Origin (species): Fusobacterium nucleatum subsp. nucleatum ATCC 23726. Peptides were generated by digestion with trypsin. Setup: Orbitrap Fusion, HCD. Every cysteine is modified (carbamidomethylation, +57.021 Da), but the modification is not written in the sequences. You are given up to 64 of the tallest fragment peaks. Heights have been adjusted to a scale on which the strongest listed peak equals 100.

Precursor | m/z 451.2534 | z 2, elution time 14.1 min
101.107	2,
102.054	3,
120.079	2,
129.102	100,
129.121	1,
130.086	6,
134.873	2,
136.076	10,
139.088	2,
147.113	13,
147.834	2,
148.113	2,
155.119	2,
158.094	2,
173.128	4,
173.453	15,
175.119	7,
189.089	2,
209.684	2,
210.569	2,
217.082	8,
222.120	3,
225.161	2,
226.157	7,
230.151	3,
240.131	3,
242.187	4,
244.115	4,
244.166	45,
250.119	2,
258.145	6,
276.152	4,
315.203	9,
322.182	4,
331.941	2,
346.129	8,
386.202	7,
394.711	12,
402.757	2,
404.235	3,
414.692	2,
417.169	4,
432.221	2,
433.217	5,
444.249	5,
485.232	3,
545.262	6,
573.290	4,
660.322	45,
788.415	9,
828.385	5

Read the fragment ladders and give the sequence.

A precursor at m/z 451.2534 with charge 2+ means a neutral mass of 900.492 Da.

Series: y; read from: C-terminus; start: water plus a proton (19.018):
y1 147.113: +128.095 = K
y2 244.166: +97.053 = P
y3 315.203: +71.037 = A
y4 444.249: +129.046 = E
y5 573.290: +129.041 = E
y6 660.322: +87.032 = S
y7 788.415: +128.093 = K
Spacing between the final y ion and MH+: 113.08 = L/I

Match = LKSEEAPK, mass (calc.) = 900.492 Da. The steps do not tell L from I, so the letters chosen there are not shown by the ladders.

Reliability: confident, 99%
Labelled peaks: 101.107 Imm-K | 102.054 Imm-E | 129.102 y1-H2O | 130.086 y1-NH3 | 147.113 y1 | 225.161 b2-NH3 | 226.157 y2-H2O | 242.187 b2 | 244.166 y2 | 315.203 y3 | 386.202 y7-NH3^2 | 394.711 y7^2 | 444.249 y4 | 573.290 y5 | 660.322 y6 | 788.415 y7